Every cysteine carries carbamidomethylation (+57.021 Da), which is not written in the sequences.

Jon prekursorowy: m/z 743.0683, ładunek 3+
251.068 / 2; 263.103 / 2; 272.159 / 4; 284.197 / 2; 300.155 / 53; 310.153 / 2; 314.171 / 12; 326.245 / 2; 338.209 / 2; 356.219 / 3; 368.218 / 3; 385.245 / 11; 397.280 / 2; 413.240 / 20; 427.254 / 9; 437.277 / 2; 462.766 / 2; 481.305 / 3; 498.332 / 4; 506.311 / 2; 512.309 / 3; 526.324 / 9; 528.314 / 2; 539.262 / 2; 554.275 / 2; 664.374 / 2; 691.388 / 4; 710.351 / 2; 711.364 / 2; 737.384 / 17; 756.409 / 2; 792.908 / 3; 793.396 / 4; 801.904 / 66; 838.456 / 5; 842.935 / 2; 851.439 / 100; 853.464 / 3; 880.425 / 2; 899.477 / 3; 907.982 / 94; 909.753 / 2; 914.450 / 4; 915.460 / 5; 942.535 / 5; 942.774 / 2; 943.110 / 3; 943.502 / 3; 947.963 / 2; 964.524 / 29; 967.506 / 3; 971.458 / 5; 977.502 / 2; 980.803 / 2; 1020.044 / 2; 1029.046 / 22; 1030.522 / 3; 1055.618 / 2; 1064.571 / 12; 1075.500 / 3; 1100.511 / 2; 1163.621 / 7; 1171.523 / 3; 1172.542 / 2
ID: unknown
Measured neutral mass: 2226.183 Da

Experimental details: The sample was taken from Myxococcus xanthus. The study asks how the diguanylate cyclase DmxA is recruited to the cell division site in Myxococcus xanthus and how its cytokinesis-timed c-di-GMP burst yields phenotypically similar daughter cells. Proximity labelling with miniTurbo-tagged baits (DmxA, FtsK) versus an sfGFP-miniTurbo control was used in cephalexin-treated cells to find divisome partners. The proteins were cleaved with trypsin. Spectra were acquired by HCD fragmentation; the instrument was Orbitrap Exploris 480.